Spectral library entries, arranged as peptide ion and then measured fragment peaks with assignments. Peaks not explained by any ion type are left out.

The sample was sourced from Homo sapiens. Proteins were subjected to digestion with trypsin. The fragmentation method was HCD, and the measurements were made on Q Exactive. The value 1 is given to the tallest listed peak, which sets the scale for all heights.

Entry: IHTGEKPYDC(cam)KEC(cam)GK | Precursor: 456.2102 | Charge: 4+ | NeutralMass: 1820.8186
129.1023 [0.864] y(1)-H2O; 147.1126 [0.108] y(1); 204.1338 [0.096] y(2); 223.1552 [0.149] a(2); 239.1139 [0.138] internal-HT; 251.1499 [0.635] b(2); 352.1971 [0.082] b(3); 364.1639 [0.172] y(3)
376.1494 [0.100] internal-PYD; 382.6581 [0.089] y(6)-NH3++; 386.1633 [0.284] y(9)+++; 391.1698 [1.000] y(6)++; 427.9406 [0.358] y(14)++++; 428.1917 [0.313] y(14)++++ iso1; 451.7092 [0.235] prec-H2O++++; 451.9594 [0.149] prec-NH3++++
475.1955 [0.099] y(4)-H2O; 490.8842 [0.087] y(12)+++; 493.2067 [0.230] y(4); 512.2438 [0.107] b(9)-H2O++; 520.2518 [0.085] b(5)-H2O; 521.2543 [0.133] b(9)++; 524.5663 [0.483] y(13)+++; 530.2155 [0.156] y(8)++
538.2627 [0.092] b(5); 570.2526 [0.332] y(14)+++; 578.7417 [0.641] y(9)++; 735.8174 [0.106] y(12)++; 896.3583 [0.129] y(7)
How sure: very high

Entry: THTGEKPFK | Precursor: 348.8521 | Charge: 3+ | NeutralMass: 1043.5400
74.0606 [0.176] y(1)++; 84.0451 [0.102] Imm-E-H2O; 84.0813 [0.641] Imm-K-NH3; 102.0555 [0.070] Imm-E; 110.0713 [0.251] Imm-H; 120.0813 [0.111] Imm-F; 129.1023 [1.000] y(1)-H2O; 130.0864 [0.380] y(1)-NH3
147.1127 [0.950] y(1); 196.1199 [0.122] y(3)++; 217.1348 [0.040] internal-PF-CO; 221.1042 [0.028] b(2)-H2O; 239.1139 [0.280] b(2); 245.1282 [0.070] internal-PF; 294.1819 [0.088] y(2); 315.1699 [0.067] y(8)+++
342.8500 [0.111] prec-H2O+++; 391.2331 [0.212] y(3); 403.7261 [0.088] y(7)++; 472.2573 [0.029] y(8)++; 472.7571 [0.030] y(8)++ iso1; 526.2244 [0.085] b(5)
How sure: high

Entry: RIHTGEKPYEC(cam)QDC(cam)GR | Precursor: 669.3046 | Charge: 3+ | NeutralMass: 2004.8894
232.1396 [0.059] y(2); 251.1496 [0.066] internal-IH; 347.6850 [0.116] b(6)++; 392.1705 [0.429] y(3); 407.2494 [0.070] b(3); 411.7338 [0.539] b(7)++; 460.2581 [0.134] b(8)++; 507.1985 [0.098] y(4)
541.7894 [0.095] b(9)++; 583.7194 [0.075] y(9)-H2O++; 592.7270 [1.000] y(9)++; 606.3141 [0.276] b(10)++; 635.2606 [0.097] y(5); 663.2998 [0.113] prec-H2O+++; 663.6266 [0.572] prec-NH3+++; 694.3591 [0.401] b(6)
795.2856 [0.448] y(6); 807.8689 [0.451] b(13)++; 822.4554 [0.875] b(7); 924.3295 [0.413] y(7); 1087.3945 [0.234] y(8); 1184.4487 [0.703] y(9)
How sure: very high

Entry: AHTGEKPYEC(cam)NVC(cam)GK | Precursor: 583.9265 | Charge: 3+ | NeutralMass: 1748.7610
129.1022 [0.506] y(1)-H2O; 181.1083 [0.228] a(2); 204.1349 [0.133] y(2); 209.1030 [0.998] b(2); 310.1501 [0.156] b(3); 364.1640 [0.199] y(3); 496.2141 [0.083] b(5); 560.2488 [0.377] y(5)-NH3
563.7372 [0.147] y(9)++; 577.9235 [1.000] prec-H2O+++; 627.7822 [0.140] y(10)++; 644.2693 [0.068] b(11)++; 720.8085 [0.194] y(12)++; 737.3080 [0.135] y(6); 762.3234 [0.089] y(13)-H2O++; 771.3373 [1.000] y(13)++
866.3455 [0.166] y(7); 1029.4135 [0.133] y(8); 1126.4646 [0.527] y(9)
How sure: very high